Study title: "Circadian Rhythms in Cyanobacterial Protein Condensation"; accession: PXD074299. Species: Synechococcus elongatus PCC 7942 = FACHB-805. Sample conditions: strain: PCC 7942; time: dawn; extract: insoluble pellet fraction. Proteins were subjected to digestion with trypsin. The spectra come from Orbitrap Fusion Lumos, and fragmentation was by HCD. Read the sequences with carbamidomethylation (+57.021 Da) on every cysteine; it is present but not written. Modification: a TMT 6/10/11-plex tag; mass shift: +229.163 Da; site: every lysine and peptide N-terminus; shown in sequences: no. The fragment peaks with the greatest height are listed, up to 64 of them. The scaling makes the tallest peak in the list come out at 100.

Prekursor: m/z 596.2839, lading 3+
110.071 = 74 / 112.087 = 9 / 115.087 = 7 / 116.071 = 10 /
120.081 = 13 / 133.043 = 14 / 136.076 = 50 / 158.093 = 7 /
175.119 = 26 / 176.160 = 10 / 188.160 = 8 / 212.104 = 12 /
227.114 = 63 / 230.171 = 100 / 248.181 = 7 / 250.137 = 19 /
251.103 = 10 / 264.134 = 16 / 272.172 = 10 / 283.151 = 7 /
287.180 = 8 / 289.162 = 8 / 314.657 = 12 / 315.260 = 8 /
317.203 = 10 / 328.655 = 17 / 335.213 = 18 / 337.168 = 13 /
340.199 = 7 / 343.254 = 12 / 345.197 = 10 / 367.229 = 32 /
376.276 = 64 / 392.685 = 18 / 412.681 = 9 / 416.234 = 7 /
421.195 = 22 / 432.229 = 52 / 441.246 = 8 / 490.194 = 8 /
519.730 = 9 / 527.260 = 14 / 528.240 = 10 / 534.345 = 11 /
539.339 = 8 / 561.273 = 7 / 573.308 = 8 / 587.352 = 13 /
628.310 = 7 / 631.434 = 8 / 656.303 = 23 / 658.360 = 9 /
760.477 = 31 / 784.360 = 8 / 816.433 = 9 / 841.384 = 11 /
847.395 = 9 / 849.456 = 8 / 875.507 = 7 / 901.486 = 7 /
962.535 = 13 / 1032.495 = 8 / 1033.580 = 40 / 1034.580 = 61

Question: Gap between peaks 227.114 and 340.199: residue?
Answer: Measured gap 113.085 versus residue mass 113.084: a match to leucine or isoleucine (L/I).

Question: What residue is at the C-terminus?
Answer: A, that is, alanine.

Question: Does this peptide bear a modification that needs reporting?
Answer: Negative.

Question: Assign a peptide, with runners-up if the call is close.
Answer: HCEQGVDYQTIHA, very high, 99%

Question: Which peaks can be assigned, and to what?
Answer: 227.11 = y2 | 340.20 = y3 | 441.25 = y4 | 847.40 = y7 | 367.23 = b1 | 527.26 = b2 | 264.13 = b2^2+ | 656.30 = b3 | 328.66 = b3^2+ | 784.36 = b4 | 392.69 = b4^2+ | 841.38 = b5 | 421.20 = b5^2+ | 528.24 = b7^2+ | 412.68 = b5-17^2+ | 519.73 = b7-17^2+ | 628.31 = a3 | 110.07 = immonium H | 133.04 = immonium C(cam) | 136.08 = immonium Y | 230.17 = whole tag

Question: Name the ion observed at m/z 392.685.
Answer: The ion b4^2+ accounts for m/z 392.685: the first 4 residues (HCEQ), charge 2+.

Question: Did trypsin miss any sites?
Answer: No missed sites.